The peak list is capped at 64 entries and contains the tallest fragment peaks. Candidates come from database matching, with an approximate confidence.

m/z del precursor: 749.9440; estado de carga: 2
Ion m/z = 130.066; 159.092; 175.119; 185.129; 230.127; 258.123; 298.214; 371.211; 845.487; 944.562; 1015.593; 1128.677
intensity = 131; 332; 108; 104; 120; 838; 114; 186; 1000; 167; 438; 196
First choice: WAILAVPPVLYTR
Probability: 99%
Modified residues: none
Elemental formula: C74H115N17O16
Calculated monoisotopic mass: 1497.8708 Da
Mass error: +1.8 ppm
Observed mass: 1497.873 Da
Ions assigned: 845.49 y(7), 258.12 b(2), 1015.59 y(9), 159.09 imm. W, 1128.68 y(10), 371.21 b(3), 944.56 y(8), 230.13 a(2), 298.21 internal AIL, 175.12 y(1), 185.13 internal AI

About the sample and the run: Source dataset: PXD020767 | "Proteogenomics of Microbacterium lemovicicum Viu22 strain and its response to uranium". Taxonomy: Microbacterium sp. LEw-1055. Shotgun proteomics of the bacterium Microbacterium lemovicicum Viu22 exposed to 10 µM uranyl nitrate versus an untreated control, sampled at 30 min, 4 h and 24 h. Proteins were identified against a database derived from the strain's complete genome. Sample details: strain: Viu22. The peptides result from digestion with trypsin. Instrument of acquisition: Q Exactive HF.